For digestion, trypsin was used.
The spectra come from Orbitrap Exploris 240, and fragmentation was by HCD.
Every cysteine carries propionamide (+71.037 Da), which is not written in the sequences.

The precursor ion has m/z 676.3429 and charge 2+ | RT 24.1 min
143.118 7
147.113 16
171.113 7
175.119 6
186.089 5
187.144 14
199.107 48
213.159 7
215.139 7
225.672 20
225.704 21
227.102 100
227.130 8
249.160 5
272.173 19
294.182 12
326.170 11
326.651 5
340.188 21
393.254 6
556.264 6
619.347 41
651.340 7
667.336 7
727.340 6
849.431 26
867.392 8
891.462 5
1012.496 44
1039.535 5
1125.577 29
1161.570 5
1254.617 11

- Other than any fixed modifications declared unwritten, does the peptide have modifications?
  No modification to report.

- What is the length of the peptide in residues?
  11 residues in total.

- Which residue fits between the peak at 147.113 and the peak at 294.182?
  That is a gap of 147.069, so it matches phenylalanine (F) (residue mass 147.068).

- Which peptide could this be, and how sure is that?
  PEIYTEPEVFK
Confidence: 0.99

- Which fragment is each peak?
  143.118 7 ?
147.113 16 y1
171.113 7 ?
175.119 6 ?
186.089 5 ?
187.144 14 ?
199.107 48 a2
213.159 7 ?
215.139 7 ?
225.672 20 ?
225.704 21 ?
227.102 100 b2
227.130 8 ?
249.160 5 ?
272.173 19 ?
294.182 12 y2
326.170 11 int PEV
326.651 5 ?
340.188 21 b3
393.254 6 y3
556.264 6 ?
619.347 41 y5
651.340 7 ?
667.336 7 parent-H2O^2+
727.340 6 ?
849.431 26 y7
867.392 8 ?
891.462 5 ?
1012.496 44 y8
1039.535 5 ?
1125.577 29 y9
1161.570 5 ?
1254.617 11 y10

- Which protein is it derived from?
  Prostacyclin synthase (Ptgis, O35074), residues 396 to 406.

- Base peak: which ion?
  What appears at m/z 227.102 is b2, namely the first 2 residues (PE), charge 1+.

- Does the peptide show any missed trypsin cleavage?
  No missed cleavages.

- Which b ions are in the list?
  b2 and b3.